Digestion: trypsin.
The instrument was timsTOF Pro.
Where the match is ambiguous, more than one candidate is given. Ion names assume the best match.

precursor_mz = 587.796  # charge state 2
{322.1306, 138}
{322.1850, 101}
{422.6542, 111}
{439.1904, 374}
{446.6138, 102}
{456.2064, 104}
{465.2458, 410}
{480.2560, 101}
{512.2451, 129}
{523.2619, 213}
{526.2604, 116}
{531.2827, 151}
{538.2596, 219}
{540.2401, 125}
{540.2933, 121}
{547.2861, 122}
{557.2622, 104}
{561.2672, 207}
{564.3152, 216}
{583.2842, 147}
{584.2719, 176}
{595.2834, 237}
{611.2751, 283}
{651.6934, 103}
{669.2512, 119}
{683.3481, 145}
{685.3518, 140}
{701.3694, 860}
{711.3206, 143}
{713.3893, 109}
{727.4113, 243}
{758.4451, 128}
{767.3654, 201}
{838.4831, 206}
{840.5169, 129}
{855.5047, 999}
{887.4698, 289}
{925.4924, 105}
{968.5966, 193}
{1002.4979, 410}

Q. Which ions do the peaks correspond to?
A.
701.3694,y6
465.2458,y4
1002.4979,y9
439.1904,DSVH internal
887.4698,y8
611.2751,b6
564.3152,y5
767.3654,b8
583.2842,a6
547.2861,y5-NH3
456.2064,b5-H2O

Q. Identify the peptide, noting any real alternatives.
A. ATDSVHVGFNK
P(correct): 0.99

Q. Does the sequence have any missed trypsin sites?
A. None were missed.

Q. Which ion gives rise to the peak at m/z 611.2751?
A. The identity of the m/z 611.2751 peak is b6: the first 6 residues (ATDSVH), charge 1+.

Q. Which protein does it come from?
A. Leukocyte elastase inhibitor (LOC100136251, A0A8C7R931, Oncorhynchus mykiss), residues 94 to 104 (not unique: other genes encoding it, 1).